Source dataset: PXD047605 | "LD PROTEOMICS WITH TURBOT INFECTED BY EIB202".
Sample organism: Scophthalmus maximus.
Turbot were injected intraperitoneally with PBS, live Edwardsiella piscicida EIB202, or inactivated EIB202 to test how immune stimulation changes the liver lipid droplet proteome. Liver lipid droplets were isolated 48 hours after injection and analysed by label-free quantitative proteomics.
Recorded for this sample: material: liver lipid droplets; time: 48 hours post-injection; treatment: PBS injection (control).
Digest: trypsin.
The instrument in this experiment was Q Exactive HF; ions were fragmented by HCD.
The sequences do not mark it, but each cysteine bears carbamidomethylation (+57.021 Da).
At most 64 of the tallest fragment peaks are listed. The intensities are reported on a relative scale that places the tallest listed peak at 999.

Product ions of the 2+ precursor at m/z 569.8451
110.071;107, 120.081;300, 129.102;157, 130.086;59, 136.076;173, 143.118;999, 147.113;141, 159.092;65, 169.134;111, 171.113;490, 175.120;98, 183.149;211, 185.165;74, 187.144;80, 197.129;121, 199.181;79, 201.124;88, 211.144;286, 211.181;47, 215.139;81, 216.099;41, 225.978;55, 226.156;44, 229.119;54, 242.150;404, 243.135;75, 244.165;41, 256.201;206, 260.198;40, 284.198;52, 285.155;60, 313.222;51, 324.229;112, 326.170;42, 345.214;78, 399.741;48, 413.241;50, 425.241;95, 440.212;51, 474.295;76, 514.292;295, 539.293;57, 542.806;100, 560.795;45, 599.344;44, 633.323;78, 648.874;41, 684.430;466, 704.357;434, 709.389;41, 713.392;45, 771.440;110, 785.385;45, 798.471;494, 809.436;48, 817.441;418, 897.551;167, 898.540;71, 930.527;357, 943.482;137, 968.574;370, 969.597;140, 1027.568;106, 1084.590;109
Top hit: AVAVNPIDVIK
Confidence: 99%
Also possible: nothing close
PTMs: none
Precursor error: -0.1 ppm
Share of listed intensity explained: 43%
Specificity: one end was not made by the enzyme
Matched peaks:
143.118 a2
798.471 y7
171.113 b2
684.430 y6
242.150 b3
968.574 y9
897.551 y8
129.102 y1-H2O
147.113 y1
425.241 int. PIDV
474.295 y4
285.155 int. AVN
130.086 y1-NH3
440.212 int. NPID
399.741 y7++
326.170 int. PID
260.198 y2